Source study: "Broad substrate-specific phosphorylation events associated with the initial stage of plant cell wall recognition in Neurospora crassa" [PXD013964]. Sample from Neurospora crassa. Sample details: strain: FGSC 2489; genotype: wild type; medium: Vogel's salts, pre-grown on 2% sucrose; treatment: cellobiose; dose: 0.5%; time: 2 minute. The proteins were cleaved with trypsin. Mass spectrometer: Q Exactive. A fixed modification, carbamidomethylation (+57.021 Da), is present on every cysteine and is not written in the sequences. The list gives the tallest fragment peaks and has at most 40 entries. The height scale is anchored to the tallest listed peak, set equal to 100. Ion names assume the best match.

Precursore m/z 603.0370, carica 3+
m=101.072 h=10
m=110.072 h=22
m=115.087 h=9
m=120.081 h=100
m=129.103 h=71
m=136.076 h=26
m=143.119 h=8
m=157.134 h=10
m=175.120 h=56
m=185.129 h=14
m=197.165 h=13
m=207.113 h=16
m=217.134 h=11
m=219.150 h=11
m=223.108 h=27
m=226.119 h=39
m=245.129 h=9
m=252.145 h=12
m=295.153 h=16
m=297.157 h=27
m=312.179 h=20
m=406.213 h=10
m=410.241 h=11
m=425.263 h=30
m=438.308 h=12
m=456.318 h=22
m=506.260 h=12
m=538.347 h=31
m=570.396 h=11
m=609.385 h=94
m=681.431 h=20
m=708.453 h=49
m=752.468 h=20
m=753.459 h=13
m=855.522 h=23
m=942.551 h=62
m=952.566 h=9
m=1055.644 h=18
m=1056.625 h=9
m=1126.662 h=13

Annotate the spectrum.
  175.120 y1
  312.179 y2
  425.263 y3
  538.347 y4
  609.385 y5
  708.453 y6
  855.522 y7
  942.551 y8
  1055.644 y9
  456.318 b4
  681.431 b6
  752.468 b7
  295.153 y2-17
  438.308 b4-18
  157.134 int(AL-28)
  185.129 int(AL)
  226.119 int(PQ)
  297.157 int(PQA)
  410.241 int(PQAL)
  101.072 imm(Q)
  110.072 imm(H)
  120.081 imm(F)

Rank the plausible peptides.
KILTPQALSFVALLHR
Assignment confidence: high